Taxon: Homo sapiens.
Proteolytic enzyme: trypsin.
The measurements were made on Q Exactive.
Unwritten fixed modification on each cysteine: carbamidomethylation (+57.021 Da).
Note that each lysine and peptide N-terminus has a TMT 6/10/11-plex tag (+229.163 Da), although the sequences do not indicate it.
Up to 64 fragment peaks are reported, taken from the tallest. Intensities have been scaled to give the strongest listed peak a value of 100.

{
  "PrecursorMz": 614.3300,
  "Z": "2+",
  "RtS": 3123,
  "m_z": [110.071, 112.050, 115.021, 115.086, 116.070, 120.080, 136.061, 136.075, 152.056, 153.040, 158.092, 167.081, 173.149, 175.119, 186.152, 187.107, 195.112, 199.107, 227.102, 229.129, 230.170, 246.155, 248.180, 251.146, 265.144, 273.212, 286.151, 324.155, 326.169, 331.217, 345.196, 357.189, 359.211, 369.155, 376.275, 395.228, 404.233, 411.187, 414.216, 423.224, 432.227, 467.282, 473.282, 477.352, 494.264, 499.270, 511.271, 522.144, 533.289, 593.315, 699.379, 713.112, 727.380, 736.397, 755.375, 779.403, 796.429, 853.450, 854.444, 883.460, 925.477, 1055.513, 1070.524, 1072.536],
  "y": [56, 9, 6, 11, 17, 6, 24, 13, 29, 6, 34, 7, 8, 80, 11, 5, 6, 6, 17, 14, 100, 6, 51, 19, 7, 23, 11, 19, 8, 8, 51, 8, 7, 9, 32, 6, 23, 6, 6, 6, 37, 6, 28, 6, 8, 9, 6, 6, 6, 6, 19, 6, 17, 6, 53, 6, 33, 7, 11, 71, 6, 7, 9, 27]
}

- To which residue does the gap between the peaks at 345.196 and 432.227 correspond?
  Subtraction gives 87.031, which matches the residue mass of serine (S) (87.032).

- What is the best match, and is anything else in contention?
  DSPPEVAGAR - firm, 99%

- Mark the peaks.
  * 158.092 = y1-NH3
* 175.119 = y1
* 195.112 = int(PP)
* 199.107 = int(PE-CO)
* 227.102 = int(PE)
* 229.129 = y2-NH3
* 230.170 = intact tag
* 246.155 = y2
* 286.151 = y3-NH3
* 324.155 = int(PPE)
* 326.169 = int(PEV)
* 345.196 = b1
* 357.189 = y4-NH3
* 404.233 = a2
* 411.187 = int(SPPE)
* 414.216 = b2-H2O
* 423.224 = int(PPEV)
* 432.227 = b2
* 473.282 = y5
* 511.271 = b3-H2O
* 699.379 = y7
* 727.380 = a5
* 755.375 = b5
* 779.403 = y8-NH3
* 796.429 = y8
* 854.444 = b6
* 883.460 = y9
* 925.477 = b7

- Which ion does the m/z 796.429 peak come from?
  The ion y8 accounts for m/z 796.429: the last 8 residues (PPEVAGAR), charge 1+.

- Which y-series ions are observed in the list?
  y1, y2, y5, y7, y8 and y9.

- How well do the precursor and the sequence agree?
  Error in ppm: -0.3 (calculated m/z 614.3302).

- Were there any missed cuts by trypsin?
  Count: 0.